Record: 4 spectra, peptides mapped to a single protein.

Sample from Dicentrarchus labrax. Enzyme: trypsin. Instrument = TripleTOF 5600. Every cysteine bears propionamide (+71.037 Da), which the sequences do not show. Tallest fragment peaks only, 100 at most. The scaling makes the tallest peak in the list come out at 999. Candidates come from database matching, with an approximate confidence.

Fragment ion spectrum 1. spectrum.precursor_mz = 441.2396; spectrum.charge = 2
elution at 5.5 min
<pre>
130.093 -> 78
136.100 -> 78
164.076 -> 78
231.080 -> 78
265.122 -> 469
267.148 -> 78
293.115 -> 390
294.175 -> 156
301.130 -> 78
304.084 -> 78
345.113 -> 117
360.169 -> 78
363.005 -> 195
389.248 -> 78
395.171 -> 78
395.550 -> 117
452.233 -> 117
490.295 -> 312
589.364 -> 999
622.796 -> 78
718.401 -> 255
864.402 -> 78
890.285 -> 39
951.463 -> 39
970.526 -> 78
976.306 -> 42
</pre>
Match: YEVTTLR, probability 0.98
Fragment annotation: 293.115 -> b2, 389.248 -> y3, 490.295 -> y4, 589.364 -> y5, 718.401 -> y6

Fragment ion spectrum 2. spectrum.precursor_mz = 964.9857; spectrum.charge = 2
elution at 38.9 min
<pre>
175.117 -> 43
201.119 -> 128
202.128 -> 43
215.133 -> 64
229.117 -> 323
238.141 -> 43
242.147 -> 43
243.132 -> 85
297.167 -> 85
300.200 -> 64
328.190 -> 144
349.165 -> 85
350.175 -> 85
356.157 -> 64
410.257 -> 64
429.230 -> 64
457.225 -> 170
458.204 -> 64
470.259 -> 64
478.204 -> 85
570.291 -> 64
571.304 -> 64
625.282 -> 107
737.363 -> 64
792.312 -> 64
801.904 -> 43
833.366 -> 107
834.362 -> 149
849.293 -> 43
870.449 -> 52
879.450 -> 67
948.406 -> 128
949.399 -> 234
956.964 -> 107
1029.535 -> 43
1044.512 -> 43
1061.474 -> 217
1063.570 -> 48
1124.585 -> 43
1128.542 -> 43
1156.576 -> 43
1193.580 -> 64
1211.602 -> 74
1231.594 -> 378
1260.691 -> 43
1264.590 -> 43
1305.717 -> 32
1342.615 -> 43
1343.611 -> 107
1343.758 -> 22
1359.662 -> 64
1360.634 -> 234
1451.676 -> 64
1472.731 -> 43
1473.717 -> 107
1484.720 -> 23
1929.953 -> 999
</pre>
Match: DLVELQGLIDAHFECR, probability 0.99
Fragment annotation: 175.117 -> y1, 201.119 -> a2, 229.117 -> b2, 328.190 -> b3, 349.165 -> y2, 457.225 -> b4, 470.259 -> int. VELQ, 478.204 -> y3, 625.282 -> y4, 833.366 -> y6, 948.406 -> y7, 1061.474 -> y8, 1156.576 -> y9-H2O, 1231.594 -> y10, 1342.615 -> y11-NH3, 1359.662 -> y11, 1472.731 -> y12

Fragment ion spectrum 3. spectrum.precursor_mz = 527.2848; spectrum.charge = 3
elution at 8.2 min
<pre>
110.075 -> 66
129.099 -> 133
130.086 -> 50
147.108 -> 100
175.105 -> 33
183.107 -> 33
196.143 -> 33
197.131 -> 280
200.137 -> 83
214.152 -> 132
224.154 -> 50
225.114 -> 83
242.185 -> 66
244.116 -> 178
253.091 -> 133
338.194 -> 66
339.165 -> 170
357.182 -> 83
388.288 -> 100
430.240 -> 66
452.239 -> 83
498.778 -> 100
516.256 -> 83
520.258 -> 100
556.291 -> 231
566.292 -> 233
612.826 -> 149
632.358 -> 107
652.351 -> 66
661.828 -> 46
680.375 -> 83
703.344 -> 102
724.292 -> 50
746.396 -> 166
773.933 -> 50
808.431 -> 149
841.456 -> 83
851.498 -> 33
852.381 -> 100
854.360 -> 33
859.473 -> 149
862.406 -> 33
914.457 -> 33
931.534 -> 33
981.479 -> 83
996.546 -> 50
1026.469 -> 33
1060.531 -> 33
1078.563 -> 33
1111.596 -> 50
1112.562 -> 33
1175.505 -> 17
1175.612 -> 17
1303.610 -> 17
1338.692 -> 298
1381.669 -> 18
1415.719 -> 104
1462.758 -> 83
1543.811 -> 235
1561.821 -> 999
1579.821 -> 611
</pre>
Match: QLNIDHLNEDKLK, probability 0.99
Fragment annotation: 130.086 -> y1-NH3, 214.152 -> a2, 242.185 -> y2-H2O, 339.165 -> b3-NH3, 388.288 -> y3, 430.240 -> y7^2+, 452.239 -> b4-NH3, 498.778 -> y8^2+, 556.291 -> y9^2+, 566.292 -> b5-H2O, 612.826 -> y10^2+, 632.358 -> y5, 703.344 -> b6-H2O, 746.396 -> y6, 841.456 -> y7-H2O, 859.473 -> y7, 996.546 -> y8, 1111.596 -> y9, 1175.505 -> b10-NH3, 1303.610 -> b11-NH3, 1338.692 -> y11, 1415.719 -> b12-H2O

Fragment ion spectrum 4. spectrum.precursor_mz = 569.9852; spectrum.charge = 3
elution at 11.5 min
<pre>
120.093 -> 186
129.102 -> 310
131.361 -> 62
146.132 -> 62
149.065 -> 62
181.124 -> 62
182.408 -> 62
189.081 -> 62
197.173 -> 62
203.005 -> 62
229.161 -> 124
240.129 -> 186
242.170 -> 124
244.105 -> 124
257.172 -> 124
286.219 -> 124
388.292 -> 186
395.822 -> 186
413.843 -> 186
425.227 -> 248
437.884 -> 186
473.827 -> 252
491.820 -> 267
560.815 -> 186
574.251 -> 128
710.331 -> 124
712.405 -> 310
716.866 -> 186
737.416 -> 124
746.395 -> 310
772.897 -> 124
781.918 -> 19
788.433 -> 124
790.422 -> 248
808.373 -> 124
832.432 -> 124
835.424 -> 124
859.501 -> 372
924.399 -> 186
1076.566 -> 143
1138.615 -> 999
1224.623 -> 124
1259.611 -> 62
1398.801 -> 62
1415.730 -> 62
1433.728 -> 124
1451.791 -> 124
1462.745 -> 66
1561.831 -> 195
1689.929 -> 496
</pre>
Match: KQLNIDHLNEDKLK, probability 0.99
Fragment annotation: 129.102 -> y1-H2O, 229.161 -> a2, 388.292 -> y3, 425.227 -> b7^2+, 712.405 -> b6, 746.395 -> y6, 772.897 -> b13-NH3^2+, 781.918 -> y13-NH3^2+, 790.422 -> y13^2+, 832.432 -> b7-NH3, 859.501 -> y7, 1076.566 -> b9, 1451.791 -> y12, 1561.831 -> b13

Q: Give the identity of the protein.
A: Troponin T type 3a (skeletal, fast) (tnnt3a, A0A8C4NRE8).

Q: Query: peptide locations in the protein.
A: DLVELQGLIDAHFECR (98-113), KQLNIDHLNEDKLK (216-229), QLNIDHLNEDKLK (217-229), YEVTTLR (258-264).

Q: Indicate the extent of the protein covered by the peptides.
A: 13% of the protein: 37 of 284 residues.